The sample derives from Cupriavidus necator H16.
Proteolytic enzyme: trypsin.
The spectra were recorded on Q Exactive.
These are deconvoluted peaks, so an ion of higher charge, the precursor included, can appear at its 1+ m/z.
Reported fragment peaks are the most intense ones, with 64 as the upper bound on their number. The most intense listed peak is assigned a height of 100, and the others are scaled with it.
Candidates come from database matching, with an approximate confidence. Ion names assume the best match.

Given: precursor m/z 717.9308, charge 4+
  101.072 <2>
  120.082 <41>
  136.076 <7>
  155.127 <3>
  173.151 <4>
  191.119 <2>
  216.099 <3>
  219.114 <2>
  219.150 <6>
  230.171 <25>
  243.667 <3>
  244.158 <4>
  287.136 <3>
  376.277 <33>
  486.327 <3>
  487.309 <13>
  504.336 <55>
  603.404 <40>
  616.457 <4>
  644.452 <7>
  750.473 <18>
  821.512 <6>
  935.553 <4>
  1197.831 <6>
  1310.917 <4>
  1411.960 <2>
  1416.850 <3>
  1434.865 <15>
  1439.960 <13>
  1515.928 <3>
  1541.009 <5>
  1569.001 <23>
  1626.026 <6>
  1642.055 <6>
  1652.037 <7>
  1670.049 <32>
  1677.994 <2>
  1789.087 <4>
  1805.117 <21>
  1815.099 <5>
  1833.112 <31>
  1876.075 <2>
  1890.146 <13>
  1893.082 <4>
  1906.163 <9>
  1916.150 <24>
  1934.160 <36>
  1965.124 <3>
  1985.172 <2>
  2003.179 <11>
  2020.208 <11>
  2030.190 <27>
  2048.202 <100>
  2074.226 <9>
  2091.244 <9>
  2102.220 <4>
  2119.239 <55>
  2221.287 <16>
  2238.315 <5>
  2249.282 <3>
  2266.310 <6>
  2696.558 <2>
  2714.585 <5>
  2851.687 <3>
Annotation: 101.072 Imm-Q, 120.082 Imm-F, 136.076 Imm-Y, 191.119 internal AF-CO, 216.099 internal TN, 219.114 internal AF, 230.171 cleaved tag, 244.158 y2-NH3^2, 287.136 internal TNA, 376.277 y1, 486.327 y2-H2O, 487.309 y2-NH3, 504.336 y2, 603.404 y3, 616.457 a2, 644.452 b2, 750.473 y4, 821.512 y5, 935.553 y6, 1197.831 b5, 1310.917 b6, 1411.960 a7, 1434.865 parent^2, 1439.960 b7, 1541.009 a8, 1569.001 b8, 1642.055 a9, 1652.037 b9-H2O, 1670.049 b9, 1805.117 a10, 1815.099 b10-H2O, 1833.112 b10, 1906.163 a11, 1916.150 b11-H2O, 1934.160 b11, 2020.208 a12, 2030.190 b12-H2O, 2048.202 b12, 2091.244 a13, 2102.220 b13-NH3, 2119.239 b13, 2238.315 a14, 2249.282 b14-NH3, 2266.310 b14
Match: [TMT6plex]-GK[TMT6plex]PVK[TMT6plex]LEETYTNAFVQK[TMT6plex] [almost certain]
Mods: a TMT 6/10/11-plex tag on the N-terminus, a TMT 6/10/11-plex tag on K2, a TMT 6/10/11-plex tag on K5 and a TMT 6/10/11-plex tag on K17 | Molecular formula: C121[13C]16H222N26[15N]4O35 | Theoretical neutral mass: 2867.6932 Da | Precursor error: +0.3 ppm | Bond coverage: 13 of 16 | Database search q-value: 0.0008 | From protein: ABC-type transporter, periplasmic component (H16_A2383, Q0K943) | Protein's organism: Cupriavidus necator